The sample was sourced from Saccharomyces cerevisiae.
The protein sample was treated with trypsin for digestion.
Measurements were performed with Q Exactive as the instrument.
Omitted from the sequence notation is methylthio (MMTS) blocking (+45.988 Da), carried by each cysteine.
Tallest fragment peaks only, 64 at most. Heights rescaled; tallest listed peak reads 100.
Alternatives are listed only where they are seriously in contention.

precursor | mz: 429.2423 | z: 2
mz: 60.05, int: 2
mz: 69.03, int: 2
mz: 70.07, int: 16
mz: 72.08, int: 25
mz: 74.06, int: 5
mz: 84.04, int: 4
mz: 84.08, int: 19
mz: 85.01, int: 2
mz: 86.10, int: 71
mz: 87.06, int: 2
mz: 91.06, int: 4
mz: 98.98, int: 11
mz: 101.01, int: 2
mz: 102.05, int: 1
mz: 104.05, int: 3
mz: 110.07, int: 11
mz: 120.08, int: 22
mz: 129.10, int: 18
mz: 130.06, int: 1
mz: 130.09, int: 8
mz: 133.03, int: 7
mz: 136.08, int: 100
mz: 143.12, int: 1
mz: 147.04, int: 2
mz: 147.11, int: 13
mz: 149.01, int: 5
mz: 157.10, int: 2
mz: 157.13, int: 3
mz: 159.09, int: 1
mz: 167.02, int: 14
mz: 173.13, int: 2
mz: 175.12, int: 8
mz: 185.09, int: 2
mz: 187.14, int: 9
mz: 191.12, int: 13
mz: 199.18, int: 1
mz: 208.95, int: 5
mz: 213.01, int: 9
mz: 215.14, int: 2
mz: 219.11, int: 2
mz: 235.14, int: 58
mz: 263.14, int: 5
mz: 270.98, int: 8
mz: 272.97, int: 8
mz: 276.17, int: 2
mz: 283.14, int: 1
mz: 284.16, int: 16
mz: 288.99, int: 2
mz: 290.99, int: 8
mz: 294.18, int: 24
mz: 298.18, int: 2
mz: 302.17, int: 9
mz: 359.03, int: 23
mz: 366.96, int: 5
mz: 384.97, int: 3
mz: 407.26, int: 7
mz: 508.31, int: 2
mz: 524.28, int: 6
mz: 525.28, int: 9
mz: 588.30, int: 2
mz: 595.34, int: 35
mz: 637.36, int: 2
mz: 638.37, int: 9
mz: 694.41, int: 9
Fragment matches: 147.11 [y(1)] | 294.18 [y(2)] | 407.26 [y(3)] | 508.31 [y(4)] | 595.34 [y(5)] | 298.18 [y(5)++] | 694.41 [y(6)] | 263.14 [b(2)] | 129.10 [y(1)-H2O] | 130.09 [y(1)-NH3] | 276.17 [y(2)-H2O] | 235.14 [a(2)] | 187.14 [TL-CO internal] | 215.14 [TL internal] | 284.16 [STL-H2O internal] | 302.17 [STL internal] | 60.05 [immonium S] | 72.08 [immonium V] | 74.06 [immonium T] | 84.08 [immonium K-NH3] | 86.10 [immonium L/I] | 120.08 [immonium F] | 136.08 [immonium Y]
Best match: YVSTLFK
Certainty: 0.99
Calculated monoisotopic mass: 856.4695 Da | Share of listed intensity explained: 68% | Protein's organism: Saccharomyces cerevisiae | Residues whose order the peaks leave open: none